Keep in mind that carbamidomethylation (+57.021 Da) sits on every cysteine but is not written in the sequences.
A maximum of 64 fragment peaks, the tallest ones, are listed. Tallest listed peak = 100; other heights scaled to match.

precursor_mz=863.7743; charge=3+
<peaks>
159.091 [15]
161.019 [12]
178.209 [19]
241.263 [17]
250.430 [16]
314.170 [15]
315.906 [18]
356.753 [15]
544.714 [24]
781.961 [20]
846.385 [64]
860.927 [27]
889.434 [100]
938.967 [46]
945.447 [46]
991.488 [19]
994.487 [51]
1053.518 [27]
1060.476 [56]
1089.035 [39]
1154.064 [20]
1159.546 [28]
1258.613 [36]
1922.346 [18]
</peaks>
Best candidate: VAIEATQVGPIDHVVDVGCGPGTAAR
How sure: 0.90
Elemental formula: C110H181N33O37S; Theoretical neutral mass: 2588.3017 Da; Precursor mass error: -0.2 ppm; Explained intensity: 72%; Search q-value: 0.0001; Protein's organism: Mycolicibacterium smegmatis; Neutral mass: 2588.301 Da; Residues whose order the peaks leave open: V1-E4, T6-Q7, P10-H13, G18-R26
Assigned peaks: internal AIE (314.170), y9+ (846.385), y17++ (860.927), y18++ (889.434), y19++ (938.967), y10+ (945.447), y20-NH3++ (994.487), y21++ (1053.518), y11+ (1060.476), y22++ (1089.035), y12+ (1159.546), y13+ (1258.613)

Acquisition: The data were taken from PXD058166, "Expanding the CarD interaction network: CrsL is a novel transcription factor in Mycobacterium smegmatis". The analysed material came from Mycolicibacterium smegmatis. The proteins underwent trypsin digestion. Instrument: Orbitrap Fusion Lumos (fragmentation by HCD).